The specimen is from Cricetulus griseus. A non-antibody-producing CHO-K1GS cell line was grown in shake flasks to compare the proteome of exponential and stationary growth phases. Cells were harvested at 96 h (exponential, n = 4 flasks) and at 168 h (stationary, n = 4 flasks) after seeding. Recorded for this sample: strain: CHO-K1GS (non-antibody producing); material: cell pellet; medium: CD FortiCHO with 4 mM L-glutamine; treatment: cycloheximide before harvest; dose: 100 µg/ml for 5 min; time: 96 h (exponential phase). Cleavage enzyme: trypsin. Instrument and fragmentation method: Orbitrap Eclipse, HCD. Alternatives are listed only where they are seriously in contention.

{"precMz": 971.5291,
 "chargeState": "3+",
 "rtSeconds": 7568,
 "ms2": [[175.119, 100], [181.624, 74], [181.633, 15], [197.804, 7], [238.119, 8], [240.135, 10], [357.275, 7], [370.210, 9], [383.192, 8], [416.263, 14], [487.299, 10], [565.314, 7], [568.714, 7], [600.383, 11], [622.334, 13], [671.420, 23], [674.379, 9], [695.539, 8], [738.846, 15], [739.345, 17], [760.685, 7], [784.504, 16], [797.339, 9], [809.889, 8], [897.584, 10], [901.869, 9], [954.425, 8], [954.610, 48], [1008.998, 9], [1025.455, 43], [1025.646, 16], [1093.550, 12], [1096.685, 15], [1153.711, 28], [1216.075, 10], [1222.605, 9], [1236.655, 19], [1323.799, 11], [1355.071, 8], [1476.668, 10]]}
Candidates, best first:
- VEPGGGAAEEGAPPWALGLGAAGLLALAAVAR | 0.99
PTMs: none
Formula: C131H210N36O39
Monoisotopic mass: 2911.5556 Da
Matched intensity: 58%
Bond coverage: 16 of 31
Assignments:
| m/z | ion |
|---|---|
| 175.12 | y1+ |
| 383.19 | b4+ |
| 416.26 | y4+ |
| 487.30 | y5+ |
| 565.31 | PPWAL internal |
| 600.38 | y6+ |
| 622.33 | PPWALG internal |
| 671.42 | y7+ |
| 784.50 | y8+ |
| 897.58 | y9+ |
| 954.43 | b11+ |
| 954.61 | y10+ |
| 1025.46 | b12+ |
| 1025.65 | y11+ |
| 1096.69 | y12+ |
| 1153.71 | y13+ |
| 1323.80 | y15+ |
| 1476.67 | b16+ |